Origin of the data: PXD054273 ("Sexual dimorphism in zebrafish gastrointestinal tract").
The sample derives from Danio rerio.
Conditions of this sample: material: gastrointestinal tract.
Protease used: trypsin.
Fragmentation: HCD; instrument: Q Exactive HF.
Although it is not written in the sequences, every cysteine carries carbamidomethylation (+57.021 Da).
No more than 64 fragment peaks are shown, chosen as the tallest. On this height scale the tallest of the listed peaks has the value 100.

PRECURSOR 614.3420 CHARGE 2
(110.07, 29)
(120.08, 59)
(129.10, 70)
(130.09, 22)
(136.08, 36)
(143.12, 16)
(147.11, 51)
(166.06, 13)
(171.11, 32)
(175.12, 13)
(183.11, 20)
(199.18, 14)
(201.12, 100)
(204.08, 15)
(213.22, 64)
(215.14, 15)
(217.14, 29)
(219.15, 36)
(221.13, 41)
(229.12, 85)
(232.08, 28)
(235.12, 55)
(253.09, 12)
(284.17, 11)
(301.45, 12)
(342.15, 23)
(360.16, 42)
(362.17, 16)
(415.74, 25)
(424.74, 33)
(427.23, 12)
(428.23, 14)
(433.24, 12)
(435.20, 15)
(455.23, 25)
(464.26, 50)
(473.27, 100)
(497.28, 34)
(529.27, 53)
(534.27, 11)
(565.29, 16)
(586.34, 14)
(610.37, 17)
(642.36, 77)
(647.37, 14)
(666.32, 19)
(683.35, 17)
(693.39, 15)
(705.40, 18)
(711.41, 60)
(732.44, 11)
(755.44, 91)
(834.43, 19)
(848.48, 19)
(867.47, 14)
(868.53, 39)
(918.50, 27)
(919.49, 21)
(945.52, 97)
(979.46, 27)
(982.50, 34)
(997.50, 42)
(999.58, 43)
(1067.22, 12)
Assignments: 147.11 [y1+ +K] | 284.17 [y2+ +H] | 428.23 [y4+ +GS] | 529.27 [y5+ +T] | 642.36 [y6+ +I] | 755.44 [y7+ +L] | 868.53 [y8+ +I] | 229.12 [b2+ +EV] | 360.16 [b3+ +M] | 129.10 [y1-H2O+] | 130.09 [y1-NH3+] | 342.15 [b3-H2O+] | 455.23 [b4-H2O+] | 201.12 [a2+] | 110.07 [imm(H)]
Top hit: EVMILITGSHK
Reliability: 99%
Chemical formula: C54H94N14O16S
Mass error: +0.1 ppm
Cleavages seen: 8 of 10
Species: Danio rerio
Apparently also in the isolation window: HDLSVNEEGSQTISAQK (3+, m/z 614.97): 253.09 [b2+] | 433.24 [y4+] | 647.37 [y6+] | 666.32 [b6+] | 919.49 [y9+]